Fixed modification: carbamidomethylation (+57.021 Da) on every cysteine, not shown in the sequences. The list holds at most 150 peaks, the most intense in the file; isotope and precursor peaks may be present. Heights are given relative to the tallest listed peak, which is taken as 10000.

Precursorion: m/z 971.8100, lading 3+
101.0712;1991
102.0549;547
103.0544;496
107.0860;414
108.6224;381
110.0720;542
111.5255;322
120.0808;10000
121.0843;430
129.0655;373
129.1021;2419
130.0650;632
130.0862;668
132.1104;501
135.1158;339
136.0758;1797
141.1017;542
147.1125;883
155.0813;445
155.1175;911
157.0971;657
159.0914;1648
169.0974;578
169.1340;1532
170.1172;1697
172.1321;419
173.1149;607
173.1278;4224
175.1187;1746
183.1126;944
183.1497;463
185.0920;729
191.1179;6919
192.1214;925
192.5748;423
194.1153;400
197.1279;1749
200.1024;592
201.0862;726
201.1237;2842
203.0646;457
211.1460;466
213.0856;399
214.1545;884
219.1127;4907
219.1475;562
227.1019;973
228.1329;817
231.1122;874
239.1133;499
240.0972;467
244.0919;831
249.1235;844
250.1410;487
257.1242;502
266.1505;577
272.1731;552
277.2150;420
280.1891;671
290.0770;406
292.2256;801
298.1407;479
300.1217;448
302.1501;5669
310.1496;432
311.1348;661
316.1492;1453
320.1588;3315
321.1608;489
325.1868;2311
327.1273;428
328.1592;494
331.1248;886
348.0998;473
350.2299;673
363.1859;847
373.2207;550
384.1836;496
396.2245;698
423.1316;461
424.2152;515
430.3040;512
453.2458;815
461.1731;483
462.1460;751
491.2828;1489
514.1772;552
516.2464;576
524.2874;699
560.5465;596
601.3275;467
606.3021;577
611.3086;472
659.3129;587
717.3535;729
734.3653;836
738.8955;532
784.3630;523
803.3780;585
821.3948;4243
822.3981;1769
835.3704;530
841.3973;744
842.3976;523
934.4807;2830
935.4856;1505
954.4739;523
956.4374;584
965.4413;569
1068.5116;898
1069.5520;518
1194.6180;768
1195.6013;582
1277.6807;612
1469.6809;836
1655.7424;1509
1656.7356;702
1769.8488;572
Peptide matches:
#1 AFTVDSPVQQALWCDFIISQDKSEK with an M+1 precursor | probable
Mods: only the fixed ones | Elemental formula: C130H198N32O42S | Calculated monoisotopic mass: 2911.4062 Da | Matched intensity: 69% | Bonds covered: 13 of 24 | Species: Homo sapiens | Measured neutral mass: 2912.408 Da (M+1 peak)
Fragment matches: 101.0712 = immonium Q, 102.0549 = immonium E, 120.0808 = immonium F, 121.0843 = immonium F 13C, 129.1021 = y1-H2O+, 130.0650 = y2-NH3++, 130.0862 = y1-NH3+, 147.1125 = y1+, 157.0971 = internal SP-CO, 159.0914 = immonium W, 169.1340 = internal PV-CO, 173.1278 = internal TV-CO, 183.1126 = internal TV-H2O, 185.0920 = internal SP, 191.1179 = a2+, 192.1214 = a2+ 13C, 197.1279 = internal PV, 200.1024 = internal QA, 201.1237 = internal TV, 203.0646 = internal DS, 219.1127 = b2+, 228.1329 = internal VQ, 231.1122 = internal FT-H2O, 244.0919 = internal QD, 249.1235 = internal FT, 257.1242 = internal QQ, 298.1407 = internal TVD-H2O, 302.1501 = b3-H2O+, 316.1492 = internal TVD, 320.1588 = b3+, 321.1608 = b3+ 13C, 325.1868 = internal PVQ, 328.1592 = internal QQA, 331.1248 = internal SQD, 363.1859 = y3+, 423.1316 = internal CDF, 453.2458 = internal PVQQ, 462.1460 = internal WCD, 491.2828 = y4+, 516.2464 = b5-H2O+, 524.2874 = y9++, 606.3021 = y5+, 717.3535 = y6-NH3+, 734.3653 = y6+, 803.3780 = y7-H2O+, 821.3948 = y7+, 822.3981 = y7+ 13C, 934.4807 = y8+, 935.4856 = y8+ 13C, 1194.6180 = y10+, 1469.6809 = y12+, 1655.7424 = y13+, 1656.7356 = y13+ 13C

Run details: This one is from Homo sapiens. Conditions of this sample: material: peripheral blood mononuclear cells; treatment: untreated control; extract: nuclear proteins; method: Q Exactive LC-MS/MS. The sample was digested using trypsin. Precursor fragmentation: HCD.